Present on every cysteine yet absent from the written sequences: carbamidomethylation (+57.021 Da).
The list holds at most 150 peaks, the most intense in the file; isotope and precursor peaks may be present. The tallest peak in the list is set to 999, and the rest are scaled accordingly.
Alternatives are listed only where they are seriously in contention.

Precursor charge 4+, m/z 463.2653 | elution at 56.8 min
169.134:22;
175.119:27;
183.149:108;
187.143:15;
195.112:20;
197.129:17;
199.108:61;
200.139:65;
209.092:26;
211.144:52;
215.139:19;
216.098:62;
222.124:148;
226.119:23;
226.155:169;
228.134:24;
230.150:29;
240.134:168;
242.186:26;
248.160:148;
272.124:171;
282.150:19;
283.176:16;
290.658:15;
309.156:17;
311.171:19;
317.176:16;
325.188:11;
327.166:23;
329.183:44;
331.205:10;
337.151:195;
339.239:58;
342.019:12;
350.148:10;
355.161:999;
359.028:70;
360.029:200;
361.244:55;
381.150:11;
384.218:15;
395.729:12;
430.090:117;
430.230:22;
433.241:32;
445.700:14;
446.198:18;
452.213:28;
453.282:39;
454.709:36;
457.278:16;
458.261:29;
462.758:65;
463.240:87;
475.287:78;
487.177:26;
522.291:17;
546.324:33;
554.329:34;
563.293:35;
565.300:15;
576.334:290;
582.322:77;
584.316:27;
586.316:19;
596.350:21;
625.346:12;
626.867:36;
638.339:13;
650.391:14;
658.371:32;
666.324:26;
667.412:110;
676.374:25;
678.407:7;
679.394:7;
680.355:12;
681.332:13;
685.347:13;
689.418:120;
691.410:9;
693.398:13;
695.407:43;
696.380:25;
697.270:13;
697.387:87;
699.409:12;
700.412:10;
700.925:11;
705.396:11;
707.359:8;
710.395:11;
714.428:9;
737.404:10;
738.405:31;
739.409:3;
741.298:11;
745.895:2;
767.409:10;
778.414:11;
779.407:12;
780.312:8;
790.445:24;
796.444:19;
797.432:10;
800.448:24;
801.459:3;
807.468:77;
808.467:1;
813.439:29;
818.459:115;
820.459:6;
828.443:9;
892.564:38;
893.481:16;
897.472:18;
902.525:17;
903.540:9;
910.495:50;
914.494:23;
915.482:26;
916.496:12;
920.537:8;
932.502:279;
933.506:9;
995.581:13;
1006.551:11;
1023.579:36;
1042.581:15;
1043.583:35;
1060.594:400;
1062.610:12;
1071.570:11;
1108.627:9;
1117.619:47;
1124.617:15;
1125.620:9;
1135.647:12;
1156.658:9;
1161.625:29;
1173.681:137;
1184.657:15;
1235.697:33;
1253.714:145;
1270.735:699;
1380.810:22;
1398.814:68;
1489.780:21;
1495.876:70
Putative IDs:
- [Gln->pyro-Glu]-QKDPKPLKNEITNLTK | 99%
Elemental formula: C82H140N22O26
Theoretical neutral mass: 1849.0309 Da
Cleavages seen: 13 of 15
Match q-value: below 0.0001
Ion assignments: {"183.149": "internal PL-CO", "187.143": "internal IT-CO", "197.129": "internal IT-H2O", "200.139": "internal NL-CO", "211.144": "internal PL", "215.139": "internal IT", "216.098": "internal TN", "222.124": "b2-H2O", "226.155": "internal PK", "228.134": "internal NL", "230.150": "y2-H2O", "240.134": "b2", "242.186": "internal LK", "248.160": "y2", "290.658": "b5²⁺", "311.171": "internal ITN-H2O", "327.166": "a3", "329.183": "internal ITN", "337.151": "b3-H2O", "339.239": "internal KPL", "355.161": "b3", "361.244": "y3", "395.729": "b7²⁺", "430.230": "internal TNLT", "452.213": "b4", "453.282": "internal PLKN", "457.278": "y4-H2O", "458.261": "y4-NH3", "475.287": "y4", "522.291": "y9-NH3²⁺", "576.334": "y5", "582.322": "internal PLKNE", "626.867": "y11-H2O²⁺", "689.418": "y6", "691.410": "y12-NH3²⁺", "695.407": "internal PLKNEI", "790.445": "b7", "800.448": "y7-H2O", "818.459": "y7", "914.494": "y8-H2O", "915.482": "y8-NH3", "932.502": "y8", "933.506": "y8 13C", "1042.581": "y9-H2O", "1060.594": "y9", "1156.658": "y10-NH3", "1161.625": "b10", "1173.681": "y10", "1253.714": "y11-NH3", "1270.735": "y11", "1380.810": "y12-H2O", "1495.876": "y13"}
Probable co-eluting peptide: EHNMNAFLANTK, charge 3, m/z 463.89; its peaks: b3 381.150, y4 433.241, y5 546.324, b6 697.270

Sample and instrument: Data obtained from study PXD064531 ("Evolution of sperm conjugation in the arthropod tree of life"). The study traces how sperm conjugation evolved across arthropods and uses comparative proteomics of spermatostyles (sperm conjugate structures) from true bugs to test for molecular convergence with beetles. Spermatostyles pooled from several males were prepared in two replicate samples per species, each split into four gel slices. Sample conditions: organism: Cuerna striata; material: spermatostyles (pooled from several males); extract: SDS-PAGE gel slice, in-gel tryptic digest; fraction: gel slice 2. Digestion protease: trypsin. MS/MS acquired on Orbitrap Fusion Lumos.